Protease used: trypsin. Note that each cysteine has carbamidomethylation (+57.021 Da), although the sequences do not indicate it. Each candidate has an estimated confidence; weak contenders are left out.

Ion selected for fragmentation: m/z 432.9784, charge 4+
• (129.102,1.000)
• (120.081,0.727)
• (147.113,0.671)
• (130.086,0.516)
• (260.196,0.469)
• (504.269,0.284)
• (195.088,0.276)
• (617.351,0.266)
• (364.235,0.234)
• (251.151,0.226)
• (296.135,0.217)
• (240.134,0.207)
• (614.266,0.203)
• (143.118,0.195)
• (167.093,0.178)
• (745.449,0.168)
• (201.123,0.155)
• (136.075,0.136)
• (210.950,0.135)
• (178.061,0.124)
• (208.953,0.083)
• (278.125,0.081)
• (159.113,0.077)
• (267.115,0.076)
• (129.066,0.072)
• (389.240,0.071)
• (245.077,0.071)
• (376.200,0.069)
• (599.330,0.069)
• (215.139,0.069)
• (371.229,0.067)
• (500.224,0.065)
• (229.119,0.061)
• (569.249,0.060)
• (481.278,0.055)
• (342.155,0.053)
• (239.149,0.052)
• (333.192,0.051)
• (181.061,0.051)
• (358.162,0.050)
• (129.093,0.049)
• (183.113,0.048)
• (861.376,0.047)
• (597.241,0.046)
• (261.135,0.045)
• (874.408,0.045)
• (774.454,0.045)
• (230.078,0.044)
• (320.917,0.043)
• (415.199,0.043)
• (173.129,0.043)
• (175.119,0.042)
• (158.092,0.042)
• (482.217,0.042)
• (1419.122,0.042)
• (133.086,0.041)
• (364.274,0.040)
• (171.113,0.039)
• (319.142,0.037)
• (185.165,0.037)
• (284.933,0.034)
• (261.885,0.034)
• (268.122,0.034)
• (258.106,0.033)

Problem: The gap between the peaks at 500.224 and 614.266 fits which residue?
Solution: Observed 114.042, residue mass 114.043, matched to asparagine (N).

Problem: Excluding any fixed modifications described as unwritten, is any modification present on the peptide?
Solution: No, there is none to report.

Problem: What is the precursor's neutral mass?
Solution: 1727.884 Da, found by subtracting 1.00728 from the m/z and multiplying the difference by 4.

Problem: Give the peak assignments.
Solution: 147.113 (y1 +K), 260.196 (y2 +L), 389.240 (y3 +E), 504.269 (y4 +D), 617.351 (y5 +I), 745.449 (y6 +K), 296.135 (b3 +TGH), 500.224 (b5 +FG), 614.266 (b6 +N), 129.102 (y1-H2O), 130.086 (y1-NH3), 371.229 (y3-H2O), 278.125 (b3-H2O), 482.217 (b5-H2O), 597.241 (b6-NH3), 167.093 (int. GH-CO), 195.088 (int. GH), 201.123 (int. ID-CO), 229.119 (int. ID), 245.077 (int. DE), 258.106 (int. EQ), 319.142 (int. FGN), 342.155 (int. GHF), 358.162 (int. IDE), 120.081 (immonium F)

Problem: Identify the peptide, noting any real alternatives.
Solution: TGHFGNLEQKIDELK [confident, 99%]

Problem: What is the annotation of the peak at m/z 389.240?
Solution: Assignment for m/z 389.240: y3, i.e. the last 3 residues (ELK), charge 1+.